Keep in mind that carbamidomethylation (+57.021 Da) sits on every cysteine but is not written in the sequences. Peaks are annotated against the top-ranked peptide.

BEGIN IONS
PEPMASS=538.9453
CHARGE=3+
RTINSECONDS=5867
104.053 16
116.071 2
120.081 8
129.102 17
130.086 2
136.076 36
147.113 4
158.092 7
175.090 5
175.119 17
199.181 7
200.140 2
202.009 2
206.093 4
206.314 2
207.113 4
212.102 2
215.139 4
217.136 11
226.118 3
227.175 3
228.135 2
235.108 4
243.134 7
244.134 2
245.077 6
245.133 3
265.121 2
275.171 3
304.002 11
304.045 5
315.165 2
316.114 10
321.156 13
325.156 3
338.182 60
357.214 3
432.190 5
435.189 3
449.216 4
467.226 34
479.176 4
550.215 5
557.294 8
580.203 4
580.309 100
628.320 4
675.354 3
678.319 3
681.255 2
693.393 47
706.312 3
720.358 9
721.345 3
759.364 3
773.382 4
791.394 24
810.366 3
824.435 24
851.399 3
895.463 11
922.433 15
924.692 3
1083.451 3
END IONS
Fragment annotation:
175.119,y1 +R
338.182,y2 +Y
467.226,y3 +E
580.309,y4 +L
693.393,y5 +I
824.435,y6 +M
895.463,y7 +A
357.214,b3 +LKD
557.294,b5 +EA
720.358,b6 +Y
791.394,b7 +A
922.433,b8 +M
158.092,y1-NH3
321.156,y2-NH3
449.216,y3-H2O
678.319,y11-H2O(2+)
773.382,b7-H2O
199.181,int(IL-CO)
207.113,int(AY-CO)
215.139,int(LE-CO)
217.136,int(MI-CO)
227.175,int(IL)
235.108,int(AY)
243.134,int(LE)
245.077,int(DE)
245.133,int(MI)
316.114,int(DEA)
435.189,int(EAYA)
479.176,int(DEAY)
104.053,immonium M
136.076,immonium Y
Potential peptides:
1. LKDEAYAMILEYR | very strong
Chemical formula: C73H115N17O22S | Theoretical neutral mass: 1613.8123 Da | Precursor mass error: +1.1 ppm | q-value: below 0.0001 | Measured neutral mass: 1613.814 Da

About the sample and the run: Derived from Helicobacter cinaedi CCUG 18818 = ATCC BAA-847. The protease used was trypsin. Mass spectrometer used: Q Exactive HF.